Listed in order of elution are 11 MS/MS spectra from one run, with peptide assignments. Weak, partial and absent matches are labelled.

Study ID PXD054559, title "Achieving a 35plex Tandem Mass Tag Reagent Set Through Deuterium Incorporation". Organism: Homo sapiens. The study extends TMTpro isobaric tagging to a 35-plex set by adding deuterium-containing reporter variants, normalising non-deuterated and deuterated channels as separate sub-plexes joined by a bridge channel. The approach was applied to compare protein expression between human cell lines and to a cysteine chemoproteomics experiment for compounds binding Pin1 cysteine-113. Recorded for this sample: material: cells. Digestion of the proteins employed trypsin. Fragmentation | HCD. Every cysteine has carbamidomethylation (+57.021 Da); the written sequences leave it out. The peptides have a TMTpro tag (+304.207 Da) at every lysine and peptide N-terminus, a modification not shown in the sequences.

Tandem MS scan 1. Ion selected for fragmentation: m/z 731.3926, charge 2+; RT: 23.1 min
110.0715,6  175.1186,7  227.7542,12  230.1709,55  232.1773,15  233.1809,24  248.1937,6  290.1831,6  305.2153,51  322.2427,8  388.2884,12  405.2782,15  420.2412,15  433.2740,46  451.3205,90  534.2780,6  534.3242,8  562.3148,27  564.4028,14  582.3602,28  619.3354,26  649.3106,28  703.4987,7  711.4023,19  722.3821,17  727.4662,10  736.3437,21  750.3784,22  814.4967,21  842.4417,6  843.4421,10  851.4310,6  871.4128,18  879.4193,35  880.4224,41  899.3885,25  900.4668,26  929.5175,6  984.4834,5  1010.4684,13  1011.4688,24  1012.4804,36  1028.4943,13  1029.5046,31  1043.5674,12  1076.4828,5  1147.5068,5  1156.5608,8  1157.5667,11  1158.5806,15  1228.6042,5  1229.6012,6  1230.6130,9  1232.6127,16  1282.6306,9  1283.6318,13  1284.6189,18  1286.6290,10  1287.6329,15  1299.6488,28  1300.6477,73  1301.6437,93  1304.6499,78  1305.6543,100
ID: QEGMEMK selected as M+1 (confidence 0.99)
Bond coverage: 6 of 6
Peak identities:
| m/z | ion |
|---|---|
| 451.3205 | y1 |
| 582.3602 | y2 |
| 711.4023 | y3 |
| 842.4417 | y4 |
| 433.2740 | b1 |
| 562.3148 | b2 |
| 619.3354 | b3 |
| 750.3784 | b4 |
| 879.4193 | b5 |
| 1010.4684 | b6 |
| 1011.4688 | y6-NH3 |
| 405.2782 | a1 |
| 534.3242 | a2 |
| 722.3821 | precursor-NH3++ |
| 305.2153 | whole tag |
| 843.4421 | y4 isotope |
| 880.4224 | b5 isotope |
| 1012.4804 | y6-NH3 isotope |

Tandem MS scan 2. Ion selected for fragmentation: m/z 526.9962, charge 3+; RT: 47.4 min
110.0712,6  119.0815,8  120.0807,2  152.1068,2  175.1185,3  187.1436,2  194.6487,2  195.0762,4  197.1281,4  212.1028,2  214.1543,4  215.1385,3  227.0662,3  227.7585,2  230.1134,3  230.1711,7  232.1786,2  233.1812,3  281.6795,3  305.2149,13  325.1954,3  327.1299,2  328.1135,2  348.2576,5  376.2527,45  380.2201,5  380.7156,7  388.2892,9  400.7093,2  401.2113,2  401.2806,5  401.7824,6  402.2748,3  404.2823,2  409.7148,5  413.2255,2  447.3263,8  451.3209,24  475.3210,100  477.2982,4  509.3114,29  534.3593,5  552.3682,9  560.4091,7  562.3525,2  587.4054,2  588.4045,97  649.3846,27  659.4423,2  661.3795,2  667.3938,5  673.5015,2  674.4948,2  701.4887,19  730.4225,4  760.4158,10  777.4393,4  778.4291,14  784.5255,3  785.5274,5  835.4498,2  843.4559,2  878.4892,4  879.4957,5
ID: AVLLT[-18.0106]QDTK (confidence 0.55); else AVLLTQD[-18.0106]TK (confidence 0.25); else AVLLTQDT[-18.0106]K (confidence 0.10)
Peak identities (first sequence):
| m/z | ion |
|---|---|
| 451.3209 | y1 |
| 552.3682 | y2 |
| 667.3938 | y3 |
| 878.4892 | y5 |
| 376.2527 | b1 |
| 475.3210 | b2 |
| 588.4045 | b3 |
| 701.4887 | b4 |
| 784.5255 | b5 |
| 534.3593 | y2-H2O |
| 649.3846 | y3-H2O |
| 325.1954 | y3-H2O++ |
| 777.4393 | y4-H2O |
| 778.4291 | y4-NH3 |
| 348.2576 | a1 |
| 447.3263 | a2 |
| 560.4091 | a3 |
| 197.1281 | internal LT[-18.0106] |
| 212.1028 | internal T[-18.0106]Q |
| 327.1299 | internal T[-18.0106]QD |
| 305.2149 | whole tag |

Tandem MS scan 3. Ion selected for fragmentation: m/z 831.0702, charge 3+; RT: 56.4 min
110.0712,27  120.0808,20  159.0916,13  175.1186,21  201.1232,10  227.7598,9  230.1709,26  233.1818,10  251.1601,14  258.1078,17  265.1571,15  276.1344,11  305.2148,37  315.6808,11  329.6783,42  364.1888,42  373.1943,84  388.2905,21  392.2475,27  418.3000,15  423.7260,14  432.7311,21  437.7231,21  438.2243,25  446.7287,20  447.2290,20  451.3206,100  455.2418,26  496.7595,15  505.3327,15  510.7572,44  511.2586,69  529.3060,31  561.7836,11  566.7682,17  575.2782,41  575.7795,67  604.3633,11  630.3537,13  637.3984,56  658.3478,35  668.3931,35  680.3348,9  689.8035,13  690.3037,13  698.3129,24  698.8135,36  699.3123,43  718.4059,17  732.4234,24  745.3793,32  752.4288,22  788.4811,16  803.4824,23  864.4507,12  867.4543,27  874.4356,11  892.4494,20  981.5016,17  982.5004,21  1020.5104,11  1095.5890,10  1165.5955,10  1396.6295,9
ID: SHESFQEMDLNDDWK selected as M+2 (confidence 0.99)
Bond coverage: 13 of 14
Peak identities:
| m/z | ion |
|---|---|
| 451.3206 | y1 |
| 637.3984 | y2 |
| 752.4288 | y3 |
| 867.4543 | y4 |
| 981.5016 | y5 |
| 392.2475 | b1 |
| 529.3060 | b2 |
| 265.1571 | b2++ |
| 658.3478 | b3 |
| 329.6783 | b3++ |
| 745.3793 | b4 |
| 373.1943 | b4++ |
| 892.4494 | b5 |
| 446.7287 | b5++ |
| 1020.5104 | b6 |
| 510.7572 | b6++ |
| 575.2782 | b7++ |
| 698.3129 | b9++ |
| 364.1888 | b4-H2O++ |
| 874.4356 | b5-H2O |
| 437.7231 | b5-H2O++ |
| 566.7682 | b7-NH3++ |
| 689.8035 | b9-NH3++ |
| 630.3537 | a3 |
| 864.4507 | a5 |
| 258.1078 | internal QE |
| 276.1344 | internal FQ |
| 110.0712 | imm. H |
| 120.0808 | imm. F |
| 159.0916 | imm. W |
| 305.2148 | whole tag |
| 438.2243 | b5-H2O++ isotope |
| 447.2290 | b5++ isotope |
| 511.2586 | b6++ isotope |
| 575.7795 | b7++ isotope |
| 690.3037 | b9-NH3++ isotope |
| 698.8135 | b9++ isotope |
| 699.3123 | b9++ 2nd isotope |
| 982.5004 | y5 isotope |

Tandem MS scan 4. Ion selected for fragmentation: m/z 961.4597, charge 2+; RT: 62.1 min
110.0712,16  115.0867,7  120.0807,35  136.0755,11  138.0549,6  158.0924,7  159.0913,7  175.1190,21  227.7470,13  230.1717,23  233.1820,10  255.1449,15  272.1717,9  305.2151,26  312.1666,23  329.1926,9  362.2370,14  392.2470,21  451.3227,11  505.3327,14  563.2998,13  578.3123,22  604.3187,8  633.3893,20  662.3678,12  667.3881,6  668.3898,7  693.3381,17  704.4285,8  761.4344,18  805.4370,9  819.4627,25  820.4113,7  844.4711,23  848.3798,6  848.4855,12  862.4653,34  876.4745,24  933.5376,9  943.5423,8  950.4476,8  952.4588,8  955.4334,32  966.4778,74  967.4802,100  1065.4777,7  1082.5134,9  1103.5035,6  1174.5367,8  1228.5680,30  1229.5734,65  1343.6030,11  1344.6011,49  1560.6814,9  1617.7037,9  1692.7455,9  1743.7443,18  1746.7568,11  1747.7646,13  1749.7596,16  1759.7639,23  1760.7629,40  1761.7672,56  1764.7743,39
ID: GTDDFDFAGSFQGPR selected as M+1 (confidence 0.99)
Bond coverage: 8 of 14
Peak identities:
| m/z | ion |
|---|---|
| 175.1190 | y1 |
| 272.1717 | y2 |
| 329.1926 | y3 |
| 604.3187 | y5 |
| 966.4778 | y9 |
| 1228.5680 | y11 |
| 1343.6030 | y12 |
| 362.2370 | b1 |
| 578.3123 | b3 |
| 693.3381 | b4 |
| 955.4334 | b6 |
| 158.0924 | y1-NH3 |
| 255.1449 | y2-NH3 |
| 312.1666 | y3-NH3 |
| 120.0807 | imm. F |
| 305.2151 | whole tag |
| 967.4802 | y9 isotope |
| 1229.5734 | y11 isotope |
| 1344.6011 | y12 isotope |

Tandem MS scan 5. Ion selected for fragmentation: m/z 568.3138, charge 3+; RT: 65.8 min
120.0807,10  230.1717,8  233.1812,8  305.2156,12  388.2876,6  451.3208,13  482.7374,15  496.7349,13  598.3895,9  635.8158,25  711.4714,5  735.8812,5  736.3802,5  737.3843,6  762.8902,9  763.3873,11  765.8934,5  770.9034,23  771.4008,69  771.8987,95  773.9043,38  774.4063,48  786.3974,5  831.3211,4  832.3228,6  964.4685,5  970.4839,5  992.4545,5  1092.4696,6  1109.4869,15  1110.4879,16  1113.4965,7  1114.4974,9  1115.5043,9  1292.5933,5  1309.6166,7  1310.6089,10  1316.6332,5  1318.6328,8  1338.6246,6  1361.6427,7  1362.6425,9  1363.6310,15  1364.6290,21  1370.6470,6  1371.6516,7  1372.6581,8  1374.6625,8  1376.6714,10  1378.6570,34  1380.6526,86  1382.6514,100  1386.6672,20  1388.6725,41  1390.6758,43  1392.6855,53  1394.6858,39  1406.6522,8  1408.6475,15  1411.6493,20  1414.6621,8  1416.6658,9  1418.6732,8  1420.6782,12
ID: none found

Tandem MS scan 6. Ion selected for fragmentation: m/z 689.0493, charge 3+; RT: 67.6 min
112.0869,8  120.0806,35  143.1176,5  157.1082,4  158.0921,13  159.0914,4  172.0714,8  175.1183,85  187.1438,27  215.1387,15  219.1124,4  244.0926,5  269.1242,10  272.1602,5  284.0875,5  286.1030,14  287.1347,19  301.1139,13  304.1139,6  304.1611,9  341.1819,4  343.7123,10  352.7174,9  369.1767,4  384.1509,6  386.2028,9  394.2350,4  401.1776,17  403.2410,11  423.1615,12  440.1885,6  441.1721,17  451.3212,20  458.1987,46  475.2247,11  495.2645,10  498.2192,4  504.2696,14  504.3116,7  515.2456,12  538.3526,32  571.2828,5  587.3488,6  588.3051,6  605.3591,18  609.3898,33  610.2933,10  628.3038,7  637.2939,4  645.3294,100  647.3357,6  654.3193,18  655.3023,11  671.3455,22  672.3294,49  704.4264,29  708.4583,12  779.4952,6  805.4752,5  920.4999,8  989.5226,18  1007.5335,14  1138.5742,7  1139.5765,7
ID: AQTVTDSMFAVASK selected as M+1 (confidence 0.99)
Bond coverage: 12 of 13
Peak identities:
| m/z | ion |
|---|---|
| 451.3212 | y1 |
| 538.3526 | y2 |
| 609.3898 | y3 |
| 708.4583 | y4 |
| 779.4952 | y5 |
| 504.3116 | b2 |
| 605.3591 | b3 |
| 704.4264 | b4 |
| 805.4752 | b5 |
| 920.4999 | b6 |
| 1007.5335 | b7 |
| 1138.5742 | b8 |
| 587.3488 | b3-H2O |
| 989.5226 | b7-H2O |
| 286.1030 | internal TDS-H2O |
| 304.1139 | internal TDS |
| 120.0806 | imm. F |
| 1139.5765 | b8 isotope |

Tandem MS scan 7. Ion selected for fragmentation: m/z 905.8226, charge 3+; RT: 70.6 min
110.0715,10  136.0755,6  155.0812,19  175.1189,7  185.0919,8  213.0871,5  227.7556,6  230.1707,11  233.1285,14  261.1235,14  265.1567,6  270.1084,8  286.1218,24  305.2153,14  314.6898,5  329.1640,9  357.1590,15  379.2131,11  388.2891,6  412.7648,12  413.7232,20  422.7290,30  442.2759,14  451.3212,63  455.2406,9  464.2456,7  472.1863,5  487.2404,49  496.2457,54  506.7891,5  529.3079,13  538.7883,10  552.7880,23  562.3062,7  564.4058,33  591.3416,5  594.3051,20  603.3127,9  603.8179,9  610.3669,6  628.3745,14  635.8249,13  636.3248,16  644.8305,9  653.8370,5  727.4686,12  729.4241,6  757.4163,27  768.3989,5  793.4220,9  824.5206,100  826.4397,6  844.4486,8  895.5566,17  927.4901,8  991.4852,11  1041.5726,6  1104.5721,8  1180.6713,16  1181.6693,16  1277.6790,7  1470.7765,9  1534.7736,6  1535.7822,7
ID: HSVESM[+15.9949]ITTLDPGMAPYIK selected as M+1 (confidence 0.99)
Bond coverage: 15 of 18
Peak identities:
| m/z | ion |
|---|---|
| 451.3212 | y1 |
| 564.4058 | y2 |
| 727.4686 | y3 |
| 824.5206 | y4 |
| 412.7648 | y4++ |
| 895.5566 | y5 |
| 1180.6713 | y8 |
| 442.2759 | b1 |
| 529.3079 | b2 |
| 265.1567 | b2++ |
| 628.3745 | b3 |
| 314.6898 | b3++ |
| 757.4163 | b4 |
| 379.2131 | b4++ |
| 844.4486 | b5 |
| 422.7290 | b5++ |
| 991.4852 | b6 |
| 496.2457 | b6++ |
| 1104.5721 | b7 |
| 552.7880 | b7++ |
| 603.3127 | b8++ |
| 653.8370 | b9++ |
| 1534.7736 | b11 |
| 1277.6790 | y9-H2O |
| 927.4901 | y14-NH3++ |
| 610.3669 | b3-H2O |
| 826.4397 | b5-H2O |
| 413.7232 | b5-H2O++ |
| 487.2404 | b6-H2O++ |
| 594.3051 | b8-H2O++ |
| 644.8305 | b9-H2O++ |
| 1470.7765 | b11-CH4SO |
| 729.4241 | a4 |
| 155.0812 | internal PG |
| 185.0919 | internal DP-CO |
| 213.0871 | internal DP |
| 233.1285 | internal PY-CO |
| 261.1235 | internal PY |
| 270.1084 | internal DPG |
| 286.1218 | internal PGM |
| 357.1590 | internal PGMA |
| 110.0715 | imm. H |
| 136.0755 | imm. Y |
| 305.2153 | whole tag |
| 603.8179 | b8++ isotope |
| 1181.6693 | y8 isotope |
| 1535.7822 | b11 isotope |

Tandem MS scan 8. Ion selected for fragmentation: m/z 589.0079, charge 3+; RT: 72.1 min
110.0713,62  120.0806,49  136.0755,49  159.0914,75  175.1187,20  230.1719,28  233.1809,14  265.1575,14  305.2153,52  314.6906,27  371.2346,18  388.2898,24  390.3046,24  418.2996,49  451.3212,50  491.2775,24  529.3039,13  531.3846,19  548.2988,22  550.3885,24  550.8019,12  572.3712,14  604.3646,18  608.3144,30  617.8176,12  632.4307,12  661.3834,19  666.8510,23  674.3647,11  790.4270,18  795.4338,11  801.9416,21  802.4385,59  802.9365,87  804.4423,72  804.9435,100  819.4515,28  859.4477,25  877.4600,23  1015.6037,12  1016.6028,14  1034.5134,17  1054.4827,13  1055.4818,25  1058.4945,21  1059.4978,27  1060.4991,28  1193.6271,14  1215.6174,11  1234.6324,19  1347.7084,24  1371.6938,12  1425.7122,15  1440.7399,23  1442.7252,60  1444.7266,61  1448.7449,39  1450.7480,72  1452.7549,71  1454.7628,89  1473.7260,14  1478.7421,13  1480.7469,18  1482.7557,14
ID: IITVSMEDVK + a sodium ion in place of a proton (+21.982 Da) (site open) (confidence 0.40)
Peak identities:
| m/z | ion |
|---|---|
| 451.3212 | y1 |
| 550.3885 | y2 |
| 1034.5134 | y6 |
| 1234.6324 | y8 |
| 617.8176 | y8++ |
| 1347.7084 | y9 |
| 674.3647 | y9++ |
| 418.2996 | b1 |
| 531.3846 | b2 |
| 632.4307 | b3 |
| 1215.6174 | b8 |
| 390.3046 | a1 |
| 305.2153 | whole tag |

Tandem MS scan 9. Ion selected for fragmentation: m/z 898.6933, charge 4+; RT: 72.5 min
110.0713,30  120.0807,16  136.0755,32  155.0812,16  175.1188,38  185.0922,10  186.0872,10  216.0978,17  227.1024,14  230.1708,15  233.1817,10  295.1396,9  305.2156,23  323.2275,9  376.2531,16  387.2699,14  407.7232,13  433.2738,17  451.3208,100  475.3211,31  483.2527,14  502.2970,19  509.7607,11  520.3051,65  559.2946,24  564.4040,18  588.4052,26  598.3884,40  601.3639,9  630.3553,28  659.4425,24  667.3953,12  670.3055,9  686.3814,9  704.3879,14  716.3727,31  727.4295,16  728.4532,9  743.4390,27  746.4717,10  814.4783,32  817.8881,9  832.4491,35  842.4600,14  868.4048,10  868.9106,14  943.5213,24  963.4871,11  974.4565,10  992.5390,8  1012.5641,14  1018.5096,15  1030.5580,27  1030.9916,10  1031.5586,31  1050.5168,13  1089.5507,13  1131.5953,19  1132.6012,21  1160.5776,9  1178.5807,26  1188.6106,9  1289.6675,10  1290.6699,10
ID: AVLASMDNEN[+0.9840]M[+15.9949]HTPDIGGQGTTSEAIQDVIR (confidence 0.30); else AVLASMDNENM[+15.9949]HTPDIGGQGTTSEAIQDVIR selected as M+1 (confidence 0.30); else AVLASMDN[+0.9840]ENM[+15.9949]HTPDIGGQGTTSEAIQDVIR (confidence 0.25)
Peak identities (first sequence):
| m/z | ion |
|---|---|
| 175.1188 | y1 |
| 387.2699 | y3 |
| 502.2970 | y4 |
| 630.3553 | y5 |
| 743.4390 | y6 |
| 814.4783 | y7 |
| 943.5213 | y8 |
| 1030.5580 | y9 |
| 1131.5953 | y10 |
| 1289.6675 | y12 |
| 376.2531 | b1 |
| 475.3211 | b2 |
| 588.4052 | b3 |
| 659.4425 | b4 |
| 746.4717 | b5 |
| 992.5390 | b7 |
| 817.8881 | b12++ |
| 868.4048 | b13++ |
| 974.4565 | b15++ |
| 1030.9916 | b16++ |
| 728.4532 | b5-H2O |
| 1089.5507 | b8-NH3 |
| 110.0713 | imm. H |
| 305.2156 | whole tag |
| 868.9106 | b13++ isotope |
| 1031.5586 | y9 isotope |
| 1132.6012 | y10 isotope |
| 1290.6699 | y12 isotope |

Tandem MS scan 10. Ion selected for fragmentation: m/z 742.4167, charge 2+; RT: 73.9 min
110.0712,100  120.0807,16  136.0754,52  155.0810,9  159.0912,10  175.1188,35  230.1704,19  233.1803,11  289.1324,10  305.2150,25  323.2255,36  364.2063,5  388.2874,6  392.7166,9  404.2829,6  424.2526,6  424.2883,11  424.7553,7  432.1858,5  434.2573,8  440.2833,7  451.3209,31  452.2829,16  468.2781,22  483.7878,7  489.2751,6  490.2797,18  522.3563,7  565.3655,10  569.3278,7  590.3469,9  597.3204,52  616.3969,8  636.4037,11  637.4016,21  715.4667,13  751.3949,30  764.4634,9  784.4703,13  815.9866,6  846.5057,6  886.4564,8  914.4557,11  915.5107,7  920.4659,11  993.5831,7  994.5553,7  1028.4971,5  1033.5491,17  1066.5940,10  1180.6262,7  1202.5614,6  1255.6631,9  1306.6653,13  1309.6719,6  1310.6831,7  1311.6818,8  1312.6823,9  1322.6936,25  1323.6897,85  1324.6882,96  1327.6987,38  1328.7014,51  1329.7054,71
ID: FLAQTEALMR (confidence 0.80)
Peak identities:
| m/z | ion |
|---|---|
| 175.1188 | y1 |
| 490.2797 | y4 |
| 452.2829 | b1 |
| 565.3655 | b2 |
| 636.4037 | b3 |
| 764.4634 | b4 |
| 994.5553 | b6 |
| 289.1324 | y2-NH3 |
| 424.2883 | a1 |
| 120.0807 | imm. F |
| 305.2150 | whole tag |

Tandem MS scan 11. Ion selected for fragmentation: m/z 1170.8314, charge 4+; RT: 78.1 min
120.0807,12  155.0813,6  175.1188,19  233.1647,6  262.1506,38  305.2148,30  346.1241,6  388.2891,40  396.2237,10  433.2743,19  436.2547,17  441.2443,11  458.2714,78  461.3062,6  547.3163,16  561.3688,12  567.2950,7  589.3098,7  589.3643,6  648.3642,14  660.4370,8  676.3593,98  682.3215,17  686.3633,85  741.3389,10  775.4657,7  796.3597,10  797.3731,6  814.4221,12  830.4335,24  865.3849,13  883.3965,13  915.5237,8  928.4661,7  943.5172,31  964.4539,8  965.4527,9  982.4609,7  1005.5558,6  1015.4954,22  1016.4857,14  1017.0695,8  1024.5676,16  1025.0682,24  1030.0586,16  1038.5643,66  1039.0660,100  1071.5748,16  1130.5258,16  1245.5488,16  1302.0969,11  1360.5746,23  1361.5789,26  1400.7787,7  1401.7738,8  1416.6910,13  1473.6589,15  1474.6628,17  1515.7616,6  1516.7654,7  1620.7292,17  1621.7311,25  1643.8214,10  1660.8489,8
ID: QNEPGLQTEDVQKPPLQMDN[+0.9840]SVFLDDDSNQPMPVSR selected as M+2 (confidence 0.60); else QNEPGLQTEDVQKPPLQMDNSVFLDDDSNQPMPVSR selected as M+3 (confidence 0.15); else QNEPGLQTEDVQKPPLQ[+0.9840]MDNSVFLDDDSNQPMPVSR selected as M+2 (confidence 0.15)
Peak identities (first sequence):
| m/z | ion |
|---|---|
| 175.1188 | y1 |
| 262.1506 | y2 |
| 458.2714 | y4 |
| 589.3098 | y5 |
| 686.3633 | y6 |
| 814.4221 | y7 |
| 928.4661 | y8 |
| 1015.4954 | y9 |
| 1130.5258 | y10 |
| 1245.5488 | y11 |
| 1360.5746 | y12 |
| 1473.6589 | y13 |
| 1620.7292 | y14 |
| 1302.0969 | y23++ |
| 433.2743 | b1 |
| 547.3163 | b2 |
| 676.3593 | b3 |
| 830.4335 | b5 |
| 943.5172 | b6 |
| 1071.5748 | b7 |
| 1416.6910 | b10 |
| 1515.7616 | b11 |
| 1643.8214 | b12 |
| 1038.5643 | b13++ |
| 441.2443 | y4-NH3 |
| 1030.0586 | b13-NH3++ |
| 648.3642 | a3 |
| 915.5237 | a6 |
| 155.0813 | internal PG |
| 346.1241 | internal TED |
| 396.2237 | internal PGLQ |
| 436.2547 | internal PPLQ |
| 561.3688 | internal QK |
| 567.2950 | internal PPLQM |
| 660.4370 | internal VQK |
| 682.3215 | internal PPLQMD |
| 775.4657 | internal DVQK |
| 120.0807 | imm. F |
| 305.2148 | whole tag |
| 1039.0660 | b13++ isotope |
| 1361.5789 | y12 isotope |
| 1474.6628 | y13 isotope |
| 1516.7654 | b11 isotope |
| 1621.7311 | y14 isotope |